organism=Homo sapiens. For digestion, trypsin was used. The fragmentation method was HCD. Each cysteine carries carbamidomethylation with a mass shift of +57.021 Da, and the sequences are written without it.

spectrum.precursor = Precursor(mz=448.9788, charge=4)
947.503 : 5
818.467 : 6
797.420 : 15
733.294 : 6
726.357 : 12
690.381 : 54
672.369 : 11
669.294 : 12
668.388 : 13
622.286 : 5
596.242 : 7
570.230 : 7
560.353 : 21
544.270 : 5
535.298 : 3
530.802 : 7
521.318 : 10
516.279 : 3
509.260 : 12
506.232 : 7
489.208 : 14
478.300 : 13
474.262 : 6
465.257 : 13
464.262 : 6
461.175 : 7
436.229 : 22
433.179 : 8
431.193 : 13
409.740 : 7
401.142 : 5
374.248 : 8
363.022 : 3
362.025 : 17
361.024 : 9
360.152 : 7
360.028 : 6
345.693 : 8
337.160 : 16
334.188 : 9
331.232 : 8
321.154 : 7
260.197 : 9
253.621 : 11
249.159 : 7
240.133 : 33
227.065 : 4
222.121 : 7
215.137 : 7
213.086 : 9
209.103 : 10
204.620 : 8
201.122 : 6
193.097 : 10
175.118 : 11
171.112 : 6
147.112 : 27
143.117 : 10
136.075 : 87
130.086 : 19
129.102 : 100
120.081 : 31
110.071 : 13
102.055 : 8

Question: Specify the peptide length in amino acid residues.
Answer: Peptide length = 15 residues.

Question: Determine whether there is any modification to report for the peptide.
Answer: Yes. Modification entry: oxidation on M1.

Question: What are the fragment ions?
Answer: E immonium at 102.055; H immonium at 110.071; F immonium at 120.081; y1-H2O at 129.102; y1-NH3 at 130.086; Y immonium at 136.075; y1 at 147.112; y2 at 260.197; y3 at 331.232; b3-CH4SO at 334.188; y6 2+ at 345.693; int PDF at 360.152; y7 2+ at 409.740; int PDFA at 431.193; y8-H2O 2+ at 465.257; y8 2+ at 474.262; y4 at 478.300; b5-CH4SO at 506.232; y9 2+ at 530.802; int PDFAL at 544.270; b5 at 570.230; b6-CH4SO at 669.294; y6-H2O at 672.369; y6 at 690.381; b6 at 733.294; y7 at 818.467; y8 at 947.503

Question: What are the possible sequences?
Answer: M[Oxidation]IHGDYIEKPDFALK, very high

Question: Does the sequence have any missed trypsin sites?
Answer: Missed cleavages: none.